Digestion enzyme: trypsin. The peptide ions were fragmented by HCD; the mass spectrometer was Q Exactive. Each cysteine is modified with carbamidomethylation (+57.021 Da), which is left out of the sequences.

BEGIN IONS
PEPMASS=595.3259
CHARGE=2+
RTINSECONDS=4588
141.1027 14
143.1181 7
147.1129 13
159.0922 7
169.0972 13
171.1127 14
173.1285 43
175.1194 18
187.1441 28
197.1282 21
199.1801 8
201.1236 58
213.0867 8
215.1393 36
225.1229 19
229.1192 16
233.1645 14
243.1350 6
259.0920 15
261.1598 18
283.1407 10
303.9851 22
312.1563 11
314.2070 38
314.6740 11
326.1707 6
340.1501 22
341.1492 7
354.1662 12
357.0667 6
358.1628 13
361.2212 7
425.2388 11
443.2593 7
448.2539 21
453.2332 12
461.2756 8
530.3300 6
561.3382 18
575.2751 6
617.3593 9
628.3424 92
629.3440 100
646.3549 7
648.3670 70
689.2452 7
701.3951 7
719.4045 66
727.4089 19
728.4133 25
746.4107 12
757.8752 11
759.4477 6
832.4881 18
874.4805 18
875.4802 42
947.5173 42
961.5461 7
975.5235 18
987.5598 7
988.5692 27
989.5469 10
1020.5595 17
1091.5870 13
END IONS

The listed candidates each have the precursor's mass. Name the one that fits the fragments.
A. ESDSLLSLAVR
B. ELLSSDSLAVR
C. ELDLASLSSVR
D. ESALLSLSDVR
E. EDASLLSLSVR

C, which is ELDLASLSSVR. Match counts for b and y ions: 1 for A, 3 for B, 10 for C, 1 for D and 3 for E.

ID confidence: 0.99
Peak identities: 175.1194 is y1+, 215.1393 is a2+, 225.1229 is b2-H2O+, 243.1350 is b2+, 340.1501 is b3-H2O+, 358.1628 is b3+, 361.2212 is y3+, 448.2539 is y4+, 453.2332 is b4-H2O+, 561.3382 is y5+, 648.3670 is y6+, 701.3951 is y7-H2O+, 719.4045 is y7+, 832.4881 is y8+, 947.5173 is y9+
Probable co-eluting peptide: SILFVPTSAPR, charge 2, m/z 594.34; its peaks: 201.1236 is b2+, 314.2070 is b3+, 461.2756 is b4+, 628.3424 is y6+, 727.4089 is y7+, 874.4805 is y8+, 987.5598 is y9+